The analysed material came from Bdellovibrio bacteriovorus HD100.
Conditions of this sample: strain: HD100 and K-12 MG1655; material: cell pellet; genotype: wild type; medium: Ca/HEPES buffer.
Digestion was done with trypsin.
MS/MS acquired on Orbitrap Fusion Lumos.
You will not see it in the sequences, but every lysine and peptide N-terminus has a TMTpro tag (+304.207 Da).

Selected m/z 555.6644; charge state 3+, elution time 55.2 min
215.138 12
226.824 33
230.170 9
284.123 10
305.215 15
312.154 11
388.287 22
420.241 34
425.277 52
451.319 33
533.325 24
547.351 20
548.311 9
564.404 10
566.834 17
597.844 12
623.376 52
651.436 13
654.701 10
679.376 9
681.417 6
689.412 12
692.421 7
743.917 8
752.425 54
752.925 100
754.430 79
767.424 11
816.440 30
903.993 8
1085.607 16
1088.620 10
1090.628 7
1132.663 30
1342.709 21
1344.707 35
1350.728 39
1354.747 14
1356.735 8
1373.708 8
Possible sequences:
#1 DLPADLKER: 90%
Mods: only the fixed ones; Chemical formula: C61[13C]14H127N15[15N]4O22; Calculated monoisotopic mass: 1663.9754 Da; Precursor mass error: -2.4 ppm; Intensity explained: 30%; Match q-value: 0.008; Source protein: Putative disulphide-isomerase (Bd1341, Q6MNB8); Position in protein: 353-361; Observed mass: 1663.971 Da
Fragment matches: internal PAD (284.123), intact tag (305.215), b1+ (420.241), y4++ (425.277), b2+ (533.325), y7++ (566.834), y8++ (623.376), b7++ (681.417), b5+ (816.440), y7+ (1132.663)